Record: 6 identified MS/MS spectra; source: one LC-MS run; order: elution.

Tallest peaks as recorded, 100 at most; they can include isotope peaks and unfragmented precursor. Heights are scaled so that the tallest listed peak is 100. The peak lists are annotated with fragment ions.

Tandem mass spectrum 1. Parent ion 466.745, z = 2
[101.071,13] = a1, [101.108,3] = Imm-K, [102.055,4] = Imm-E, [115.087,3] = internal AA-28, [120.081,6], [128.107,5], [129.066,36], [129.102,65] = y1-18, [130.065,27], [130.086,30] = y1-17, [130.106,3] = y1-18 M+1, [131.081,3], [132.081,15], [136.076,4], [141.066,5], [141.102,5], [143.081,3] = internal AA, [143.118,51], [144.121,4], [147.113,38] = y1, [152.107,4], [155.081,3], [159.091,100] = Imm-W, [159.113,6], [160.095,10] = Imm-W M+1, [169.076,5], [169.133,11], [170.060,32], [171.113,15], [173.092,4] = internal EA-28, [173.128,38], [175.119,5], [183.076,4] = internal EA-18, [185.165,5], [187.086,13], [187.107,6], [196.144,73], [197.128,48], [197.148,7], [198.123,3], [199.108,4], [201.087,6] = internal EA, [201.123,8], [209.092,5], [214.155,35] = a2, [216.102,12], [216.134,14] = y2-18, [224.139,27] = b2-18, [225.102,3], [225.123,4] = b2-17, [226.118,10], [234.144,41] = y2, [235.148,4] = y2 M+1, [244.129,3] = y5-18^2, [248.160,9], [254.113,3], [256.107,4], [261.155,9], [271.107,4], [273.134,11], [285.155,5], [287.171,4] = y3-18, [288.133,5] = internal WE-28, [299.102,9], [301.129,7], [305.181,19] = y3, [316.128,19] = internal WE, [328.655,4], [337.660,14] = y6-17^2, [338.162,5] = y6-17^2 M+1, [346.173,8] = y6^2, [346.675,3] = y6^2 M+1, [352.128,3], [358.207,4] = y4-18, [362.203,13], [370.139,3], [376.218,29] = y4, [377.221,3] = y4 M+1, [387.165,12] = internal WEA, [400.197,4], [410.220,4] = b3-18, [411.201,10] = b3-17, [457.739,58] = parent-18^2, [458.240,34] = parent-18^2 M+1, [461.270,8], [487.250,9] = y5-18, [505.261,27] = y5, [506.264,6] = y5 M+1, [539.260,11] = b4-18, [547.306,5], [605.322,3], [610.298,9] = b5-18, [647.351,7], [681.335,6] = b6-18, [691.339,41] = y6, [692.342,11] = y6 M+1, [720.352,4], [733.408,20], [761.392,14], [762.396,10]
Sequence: QIWEAASK
Confidence: very high, 99%
Alternatives: nothing close
Calculated monoisotopic mass: 931.4763 Da | Observed mass: 931.475 Da
Probably mixed in: AVNWVTNK/2 at m/z 466.25, with 171.113 = b2, 261.155 = y2, 285.155 = b3, 362.203 = y3, 461.270 = y4, 647.351 = y5, 761.392 = y6

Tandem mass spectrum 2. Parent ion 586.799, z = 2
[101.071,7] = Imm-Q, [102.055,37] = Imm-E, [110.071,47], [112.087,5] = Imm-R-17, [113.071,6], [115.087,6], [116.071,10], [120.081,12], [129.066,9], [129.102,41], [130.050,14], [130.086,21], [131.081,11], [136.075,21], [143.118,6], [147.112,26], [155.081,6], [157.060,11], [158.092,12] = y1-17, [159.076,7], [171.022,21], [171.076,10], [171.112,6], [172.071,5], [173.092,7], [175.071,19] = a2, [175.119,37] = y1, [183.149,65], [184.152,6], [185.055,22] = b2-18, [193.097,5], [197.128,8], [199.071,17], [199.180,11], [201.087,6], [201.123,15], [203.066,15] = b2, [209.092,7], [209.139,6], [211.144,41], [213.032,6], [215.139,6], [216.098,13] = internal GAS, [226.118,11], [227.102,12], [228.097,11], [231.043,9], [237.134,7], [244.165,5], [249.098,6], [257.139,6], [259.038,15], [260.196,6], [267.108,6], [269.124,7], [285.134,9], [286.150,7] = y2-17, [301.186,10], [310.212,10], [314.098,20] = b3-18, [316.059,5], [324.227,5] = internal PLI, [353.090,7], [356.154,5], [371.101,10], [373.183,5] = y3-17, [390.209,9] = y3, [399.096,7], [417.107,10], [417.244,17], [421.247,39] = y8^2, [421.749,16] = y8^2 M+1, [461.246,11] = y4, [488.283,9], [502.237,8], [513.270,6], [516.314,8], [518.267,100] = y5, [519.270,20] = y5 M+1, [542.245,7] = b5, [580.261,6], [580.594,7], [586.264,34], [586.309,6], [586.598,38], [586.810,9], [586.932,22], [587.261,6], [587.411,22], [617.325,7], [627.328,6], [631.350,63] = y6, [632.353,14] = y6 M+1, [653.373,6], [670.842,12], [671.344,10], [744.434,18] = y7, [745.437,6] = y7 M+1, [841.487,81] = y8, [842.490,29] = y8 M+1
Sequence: DSEPLIGASQR
Confidence: very high, 99%
Alternatives: nothing close
Calculated monoisotopic mass: 1171.5833 Da | Observed mass: 1171.583 Da

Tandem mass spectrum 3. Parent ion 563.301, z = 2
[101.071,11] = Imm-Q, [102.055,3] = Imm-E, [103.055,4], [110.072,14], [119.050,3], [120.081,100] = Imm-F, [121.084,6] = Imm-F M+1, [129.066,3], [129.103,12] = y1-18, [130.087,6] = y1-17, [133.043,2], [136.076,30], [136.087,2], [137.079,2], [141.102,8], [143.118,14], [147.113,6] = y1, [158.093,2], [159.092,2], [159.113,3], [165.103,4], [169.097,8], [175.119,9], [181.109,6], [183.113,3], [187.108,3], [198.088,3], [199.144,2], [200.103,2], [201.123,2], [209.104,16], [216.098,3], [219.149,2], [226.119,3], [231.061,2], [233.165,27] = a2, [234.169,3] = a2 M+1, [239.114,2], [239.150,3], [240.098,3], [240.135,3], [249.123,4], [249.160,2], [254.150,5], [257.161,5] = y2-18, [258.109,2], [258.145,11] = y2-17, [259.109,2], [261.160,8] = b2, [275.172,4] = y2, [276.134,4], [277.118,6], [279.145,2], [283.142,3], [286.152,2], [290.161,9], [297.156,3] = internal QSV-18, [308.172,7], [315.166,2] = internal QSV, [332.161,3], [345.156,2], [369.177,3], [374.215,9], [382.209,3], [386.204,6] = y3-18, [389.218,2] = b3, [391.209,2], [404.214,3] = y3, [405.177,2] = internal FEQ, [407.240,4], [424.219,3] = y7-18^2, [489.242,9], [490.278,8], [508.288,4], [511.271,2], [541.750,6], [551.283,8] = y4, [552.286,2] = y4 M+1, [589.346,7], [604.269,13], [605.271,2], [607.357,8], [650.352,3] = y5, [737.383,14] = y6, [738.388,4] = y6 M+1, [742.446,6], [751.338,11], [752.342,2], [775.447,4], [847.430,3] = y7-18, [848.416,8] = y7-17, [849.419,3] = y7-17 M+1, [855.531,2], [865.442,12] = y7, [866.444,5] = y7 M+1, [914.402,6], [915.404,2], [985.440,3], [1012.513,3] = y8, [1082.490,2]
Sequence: LFQSVFEQK
Confidence: very high, 99%
Alternatives: nothing close
Calculated monoisotopic mass: 1124.5866 Da | Observed mass: 1124.587 Da

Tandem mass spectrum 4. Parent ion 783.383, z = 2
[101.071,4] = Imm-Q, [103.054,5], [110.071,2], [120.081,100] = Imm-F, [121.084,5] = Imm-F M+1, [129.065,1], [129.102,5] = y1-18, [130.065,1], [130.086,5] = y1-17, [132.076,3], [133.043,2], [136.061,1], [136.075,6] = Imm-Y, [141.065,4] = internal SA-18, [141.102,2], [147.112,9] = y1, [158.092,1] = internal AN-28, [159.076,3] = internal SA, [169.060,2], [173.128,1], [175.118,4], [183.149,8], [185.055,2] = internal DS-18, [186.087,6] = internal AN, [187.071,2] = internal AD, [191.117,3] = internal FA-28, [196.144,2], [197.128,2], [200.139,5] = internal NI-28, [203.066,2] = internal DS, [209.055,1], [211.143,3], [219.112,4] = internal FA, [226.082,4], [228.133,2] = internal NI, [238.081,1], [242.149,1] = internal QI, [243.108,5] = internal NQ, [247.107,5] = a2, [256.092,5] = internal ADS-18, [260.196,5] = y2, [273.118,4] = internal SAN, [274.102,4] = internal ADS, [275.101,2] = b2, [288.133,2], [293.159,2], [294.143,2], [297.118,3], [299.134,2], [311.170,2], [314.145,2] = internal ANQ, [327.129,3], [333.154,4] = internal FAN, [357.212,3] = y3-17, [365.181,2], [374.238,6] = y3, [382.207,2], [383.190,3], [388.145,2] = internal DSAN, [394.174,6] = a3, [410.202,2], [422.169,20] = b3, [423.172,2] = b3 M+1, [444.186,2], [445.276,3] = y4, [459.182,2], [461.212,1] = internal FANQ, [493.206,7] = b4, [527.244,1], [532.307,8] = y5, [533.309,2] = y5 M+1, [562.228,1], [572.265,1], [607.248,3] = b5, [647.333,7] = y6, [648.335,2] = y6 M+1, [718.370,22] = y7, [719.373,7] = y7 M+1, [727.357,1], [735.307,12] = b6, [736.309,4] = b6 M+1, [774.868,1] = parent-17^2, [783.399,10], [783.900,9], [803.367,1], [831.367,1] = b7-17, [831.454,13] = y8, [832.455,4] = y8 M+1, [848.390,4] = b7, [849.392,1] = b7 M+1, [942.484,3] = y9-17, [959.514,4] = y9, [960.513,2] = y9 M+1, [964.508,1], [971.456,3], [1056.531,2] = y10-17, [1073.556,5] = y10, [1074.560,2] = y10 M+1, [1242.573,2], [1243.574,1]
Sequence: (pyro)-QYFANQIADSANIK
Confidence: very high, 99%
Alternatives: nothing close
Calculated monoisotopic mass: 1564.7522 Da | Observed mass: 1564.751 Da

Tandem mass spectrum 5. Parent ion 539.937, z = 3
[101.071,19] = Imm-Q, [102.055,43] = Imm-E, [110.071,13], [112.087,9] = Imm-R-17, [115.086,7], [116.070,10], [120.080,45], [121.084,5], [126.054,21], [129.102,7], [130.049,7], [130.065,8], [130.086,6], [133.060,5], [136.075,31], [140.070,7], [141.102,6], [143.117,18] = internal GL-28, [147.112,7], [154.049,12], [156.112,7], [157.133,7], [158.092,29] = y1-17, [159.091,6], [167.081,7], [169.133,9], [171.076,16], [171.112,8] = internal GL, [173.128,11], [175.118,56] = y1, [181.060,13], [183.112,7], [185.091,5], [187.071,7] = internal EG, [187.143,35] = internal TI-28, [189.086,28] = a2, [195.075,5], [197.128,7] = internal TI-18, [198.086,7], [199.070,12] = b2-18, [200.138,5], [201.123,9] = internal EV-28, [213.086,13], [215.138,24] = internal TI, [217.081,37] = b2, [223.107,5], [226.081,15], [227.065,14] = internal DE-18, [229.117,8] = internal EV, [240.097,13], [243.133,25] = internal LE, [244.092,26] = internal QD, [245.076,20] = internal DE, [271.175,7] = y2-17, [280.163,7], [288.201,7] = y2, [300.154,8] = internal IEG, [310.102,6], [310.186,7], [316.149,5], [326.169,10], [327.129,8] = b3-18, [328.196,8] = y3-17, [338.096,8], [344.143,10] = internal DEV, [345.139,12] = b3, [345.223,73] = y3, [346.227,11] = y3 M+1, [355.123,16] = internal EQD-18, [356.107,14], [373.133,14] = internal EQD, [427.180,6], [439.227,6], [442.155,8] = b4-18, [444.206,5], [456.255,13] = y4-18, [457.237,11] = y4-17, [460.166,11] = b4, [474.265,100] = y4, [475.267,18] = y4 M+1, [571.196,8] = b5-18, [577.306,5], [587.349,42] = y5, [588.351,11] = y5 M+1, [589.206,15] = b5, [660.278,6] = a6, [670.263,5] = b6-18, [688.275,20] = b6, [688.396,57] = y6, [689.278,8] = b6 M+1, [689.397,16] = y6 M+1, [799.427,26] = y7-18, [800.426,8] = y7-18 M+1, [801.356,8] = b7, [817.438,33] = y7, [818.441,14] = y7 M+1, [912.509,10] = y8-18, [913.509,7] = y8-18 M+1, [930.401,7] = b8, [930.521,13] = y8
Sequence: SEQDEVLETIEGLR
Confidence: very high, 99%
Alternatives: nothing close
Calculated monoisotopic mass: 1616.7893 Da | Observed mass: 1616.789 Da

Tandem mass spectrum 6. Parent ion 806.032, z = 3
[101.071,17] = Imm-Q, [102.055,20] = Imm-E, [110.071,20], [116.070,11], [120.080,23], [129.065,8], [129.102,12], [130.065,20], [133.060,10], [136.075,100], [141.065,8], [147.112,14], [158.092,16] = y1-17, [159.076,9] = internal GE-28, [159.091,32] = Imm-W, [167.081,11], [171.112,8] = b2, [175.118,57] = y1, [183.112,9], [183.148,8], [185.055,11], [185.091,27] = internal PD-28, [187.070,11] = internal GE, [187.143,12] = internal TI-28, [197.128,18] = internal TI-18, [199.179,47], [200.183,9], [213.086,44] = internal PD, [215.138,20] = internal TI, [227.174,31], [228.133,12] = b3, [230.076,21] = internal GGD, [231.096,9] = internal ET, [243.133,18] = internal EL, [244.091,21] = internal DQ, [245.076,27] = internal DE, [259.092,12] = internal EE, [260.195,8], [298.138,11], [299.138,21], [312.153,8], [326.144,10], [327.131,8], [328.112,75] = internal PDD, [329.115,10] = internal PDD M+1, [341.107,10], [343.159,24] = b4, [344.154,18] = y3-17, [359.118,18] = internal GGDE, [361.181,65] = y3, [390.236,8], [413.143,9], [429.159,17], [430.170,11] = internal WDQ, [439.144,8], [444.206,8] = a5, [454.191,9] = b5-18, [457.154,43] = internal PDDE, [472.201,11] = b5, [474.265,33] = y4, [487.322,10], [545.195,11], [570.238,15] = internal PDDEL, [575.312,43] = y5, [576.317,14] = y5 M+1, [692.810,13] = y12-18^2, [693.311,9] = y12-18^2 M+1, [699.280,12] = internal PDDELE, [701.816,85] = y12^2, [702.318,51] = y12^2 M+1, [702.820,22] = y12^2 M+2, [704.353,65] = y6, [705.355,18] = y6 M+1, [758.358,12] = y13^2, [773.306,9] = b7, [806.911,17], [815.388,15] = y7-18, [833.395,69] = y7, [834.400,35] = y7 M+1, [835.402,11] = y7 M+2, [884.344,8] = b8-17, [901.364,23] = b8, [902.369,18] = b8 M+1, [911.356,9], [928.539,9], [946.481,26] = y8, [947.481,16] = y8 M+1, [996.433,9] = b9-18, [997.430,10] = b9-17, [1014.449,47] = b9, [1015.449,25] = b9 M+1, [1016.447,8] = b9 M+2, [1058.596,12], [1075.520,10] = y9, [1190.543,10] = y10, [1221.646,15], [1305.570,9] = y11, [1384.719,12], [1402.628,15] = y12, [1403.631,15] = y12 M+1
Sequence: IGGDEWDQIPDDELEETIGER
Confidence: very high, 99%
Alternatives: nothing close
Calculated monoisotopic mass: 2415.0714 Da | Observed mass: 2415.074 Da

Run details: This one is from Brugia malayi. Sample details: material: microfilariae; time: microfilariae; treatment: PNGase F deglycosylation in 18O water; extract: total tryptic peptides (no enrichment). Proteins were proteolysed with trypsin. Instrument = Q Exactive; fragmentation = HCD.